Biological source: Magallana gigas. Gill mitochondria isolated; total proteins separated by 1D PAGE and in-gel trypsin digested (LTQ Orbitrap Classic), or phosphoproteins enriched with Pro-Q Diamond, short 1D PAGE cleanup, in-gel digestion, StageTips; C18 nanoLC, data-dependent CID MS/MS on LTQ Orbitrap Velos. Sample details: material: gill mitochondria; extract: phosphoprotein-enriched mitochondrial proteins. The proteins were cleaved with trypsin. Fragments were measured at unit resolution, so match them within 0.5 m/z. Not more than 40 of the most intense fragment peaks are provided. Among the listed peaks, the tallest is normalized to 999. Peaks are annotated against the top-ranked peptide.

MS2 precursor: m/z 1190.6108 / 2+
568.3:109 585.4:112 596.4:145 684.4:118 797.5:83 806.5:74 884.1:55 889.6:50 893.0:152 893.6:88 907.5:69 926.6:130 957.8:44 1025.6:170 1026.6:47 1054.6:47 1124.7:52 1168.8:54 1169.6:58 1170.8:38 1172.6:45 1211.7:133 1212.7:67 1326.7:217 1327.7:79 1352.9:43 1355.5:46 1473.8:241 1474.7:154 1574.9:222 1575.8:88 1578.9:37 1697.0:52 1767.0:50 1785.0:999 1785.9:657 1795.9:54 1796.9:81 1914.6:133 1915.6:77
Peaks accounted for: {"a5 or y4-NH3": 568.3, "y4": 585.4, "b5": 596.4, "y5": 684.4, "y6": 797.5, "b7": 806.5, "y15-H2O++": 884.1, "b8-H2O": 889.6, "y15++": 893.0, "b8": 907.5, "y7": 926.6, "y16++": 957.8, "y8": 1025.6, "b9": 1054.6, "y9": 1124.7, "b10": 1169.6, "b10 iso1": 1170.8, "y10": 1211.7, "y10 iso1": 1212.7, "y11": 1326.7, "y12": 1473.8, "y12 iso1": 1474.7, "y13": 1574.9, "y13 iso1": 1575.8, "b15": 1697.0, "y15-H2O": 1767.0, "y15": 1785.0, "y15 iso1": 1785.9, "b16": 1795.9}
Top hit: YGFVEPLTFDSVVELVQFYK [very strong, 99%]
Modified residues: none
Monoisotopic mass: 2379.2039 Da
Error: +1.3 ppm
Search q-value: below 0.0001
Measured neutral mass: 2379.207 Da